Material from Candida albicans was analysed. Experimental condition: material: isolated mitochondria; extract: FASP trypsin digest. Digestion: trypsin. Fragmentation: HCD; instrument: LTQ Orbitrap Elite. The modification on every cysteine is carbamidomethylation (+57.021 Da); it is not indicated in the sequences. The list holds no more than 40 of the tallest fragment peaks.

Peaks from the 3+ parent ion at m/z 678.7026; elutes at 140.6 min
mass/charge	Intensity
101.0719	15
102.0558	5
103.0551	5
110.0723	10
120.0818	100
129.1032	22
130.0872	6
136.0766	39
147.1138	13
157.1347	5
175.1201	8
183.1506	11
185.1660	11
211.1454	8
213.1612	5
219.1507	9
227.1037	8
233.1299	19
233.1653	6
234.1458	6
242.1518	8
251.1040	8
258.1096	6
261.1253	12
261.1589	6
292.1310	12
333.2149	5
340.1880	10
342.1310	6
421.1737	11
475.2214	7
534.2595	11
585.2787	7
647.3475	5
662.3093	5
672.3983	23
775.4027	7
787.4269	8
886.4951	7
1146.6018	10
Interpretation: YQELLQLPYVDPEIVSK, probability 99%
PTMs: none
Elemental formula: C95H148N20O29
Theoretical neutral mass: 2033.0721 Da
Mass error: +6.8 ppm
Intensity explained: 47%
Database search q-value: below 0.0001
Protein: Protein-transporting protein (SEC63, A0A1D8PSM6)
Order not shown by the fragments: Y1-Q2, P8-Y9, P12-I14
Explained peaks: [(101.0719, "imm. Q"), (102.0558, "imm. E"), (129.1032, "y1-H2O"), (130.0872, "y1-NH3"), (136.0766, "imm. Y"), (147.1138, "y1"), (234.1458, "y2"), (292.1310, "b2"), (333.2149, "y3"), (340.1880, "int. PEI"), (342.1310, "int. DPE"), (421.1737, "b3"), (475.2214, "int. PYVD"), (534.2595, "b4"), (647.3475, "b5"), (672.3983, "y6"), (775.4027, "b6"), (787.4269, "y7"), (886.4951, "y8"), (1146.6018, "y10")]